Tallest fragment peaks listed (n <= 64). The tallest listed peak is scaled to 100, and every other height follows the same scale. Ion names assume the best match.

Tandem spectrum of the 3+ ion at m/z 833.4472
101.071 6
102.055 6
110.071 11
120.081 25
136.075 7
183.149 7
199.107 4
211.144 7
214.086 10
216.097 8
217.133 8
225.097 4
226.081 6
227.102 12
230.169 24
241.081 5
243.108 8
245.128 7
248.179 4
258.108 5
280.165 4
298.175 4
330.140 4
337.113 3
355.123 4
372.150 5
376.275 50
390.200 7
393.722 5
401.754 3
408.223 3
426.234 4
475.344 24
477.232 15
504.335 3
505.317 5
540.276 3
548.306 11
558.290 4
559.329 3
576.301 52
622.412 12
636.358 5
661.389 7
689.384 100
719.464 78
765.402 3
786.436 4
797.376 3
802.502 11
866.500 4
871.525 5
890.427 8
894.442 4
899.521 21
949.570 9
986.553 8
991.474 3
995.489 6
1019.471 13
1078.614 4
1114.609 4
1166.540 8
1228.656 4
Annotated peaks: 101.071 imm Q, 102.055 imm E, 120.081 imm F, 183.149 internal LP-28, 211.144 internal LP, 216.097 internal SQ, 217.133 internal PF-28, 230.169 whole tag, 243.108 internal QN, 245.128 internal PF, 258.108 internal QE, 280.165 internal PLS-18, 298.175 internal PLS, 330.140 internal SQN, 372.150 internal NQE, 376.275 y1, 390.200 b1, 426.234 internal PLSQ, 475.344 y2, 477.232 b2, 540.276 internal PLSQN, 548.306 a3, 558.290 b3-18, 576.301 b3, 622.412 y3, 661.389 a4, 689.384 b4, 719.464 y4, 786.436 b5, 802.502 y5-64, 866.500 y5, 871.525 a6, 899.521 b6, 949.570 y6-64, 986.553 b7, 1078.614 y7-64, 1114.609 b8, 1228.656 b9
Ranking: {"[+229.1629]-C[+57.0215]SVLPLSQNQEFM[+15.9949]PFVK[+229.1629]": "99%"}
PTMs: a TMT 6/10/11-plex tag on the N-terminus, carbamidomethylation on C1, oxidation on M13 and a TMT 6/10/11-plex tag on K17; Precursor mass error: +3.3 ppm; Share of listed intensity explained: 80%; Bonds covered: 14 of 16; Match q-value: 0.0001; Observed mass: 2497.320 Da
Probably co-isolated: [+229.1629]-LTDSEDEFPEITEEMEK[+229.1629]/3 at m/z 834.08, with 505.317 y2, 559.329 b3, 636.358 y3, 765.402 y4, 890.427 b6, 894.442 y5, 995.489 y6, 1019.471 b7, 1166.540 b8

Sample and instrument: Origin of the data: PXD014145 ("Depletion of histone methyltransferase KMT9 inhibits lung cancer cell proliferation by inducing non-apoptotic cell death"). Biological source: Homo sapiens. Cells lysed in RapiGest/HEPES, reduced (DTT), alkylated (iodoacetamide), two-step trypsin digestion, iST desalting, TMT-10plex labelling, high-pH reversed-phase fractionation; nanoLC C18 on Q Exactive Plus, DDA top-10. Sample details: strain: A549; material: cells; time: 3 days after transfection; medium: DMEM with 10% fetal calf serum; mixed conditions: siControl and siKMT9alpha knock-down, 4 replicates each. Protease for the digest: trypsin. Fragmentation used: HCD.